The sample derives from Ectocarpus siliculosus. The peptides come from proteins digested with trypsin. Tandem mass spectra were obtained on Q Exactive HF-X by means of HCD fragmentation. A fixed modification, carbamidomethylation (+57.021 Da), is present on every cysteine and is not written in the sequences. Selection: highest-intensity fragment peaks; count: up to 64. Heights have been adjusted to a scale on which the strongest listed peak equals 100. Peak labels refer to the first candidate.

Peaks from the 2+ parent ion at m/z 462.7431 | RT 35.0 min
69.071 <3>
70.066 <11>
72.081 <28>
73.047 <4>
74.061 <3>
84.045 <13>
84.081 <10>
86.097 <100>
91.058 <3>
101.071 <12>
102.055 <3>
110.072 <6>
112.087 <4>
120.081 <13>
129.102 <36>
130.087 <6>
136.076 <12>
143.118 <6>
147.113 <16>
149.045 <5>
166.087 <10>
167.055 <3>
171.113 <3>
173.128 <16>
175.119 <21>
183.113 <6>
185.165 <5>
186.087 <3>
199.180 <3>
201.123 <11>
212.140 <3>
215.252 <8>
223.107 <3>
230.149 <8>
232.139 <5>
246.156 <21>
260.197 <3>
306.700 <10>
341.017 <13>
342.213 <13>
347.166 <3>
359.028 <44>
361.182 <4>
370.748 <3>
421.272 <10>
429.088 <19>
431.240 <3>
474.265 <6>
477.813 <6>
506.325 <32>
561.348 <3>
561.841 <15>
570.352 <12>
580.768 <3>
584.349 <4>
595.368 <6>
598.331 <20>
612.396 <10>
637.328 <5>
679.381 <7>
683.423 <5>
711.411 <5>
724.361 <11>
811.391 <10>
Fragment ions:
ion	m/z
y1 +R	175.119
y2 +A	246.156
y3 +D	361.182
y4 +I	474.265
y5 +Y	637.328
y6 +S	724.361
y7 +S	811.391
b2 +IS	201.123
b2-H2O	183.113
a2	173.128
Imm-L/I	86.097
Imm-R-NH3	112.087
Imm-Y	136.076
Putative peptide: ISSYIDAR (0.99)
Mods: none
Elemental formula: C40H65N11O14
Cleavages seen: 7 of 7
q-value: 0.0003
Source protein: Ubiquitin-like domain-containing protein (Esi_0045_0009, D7G1F1)
Organism: Ectocarpus siliculosus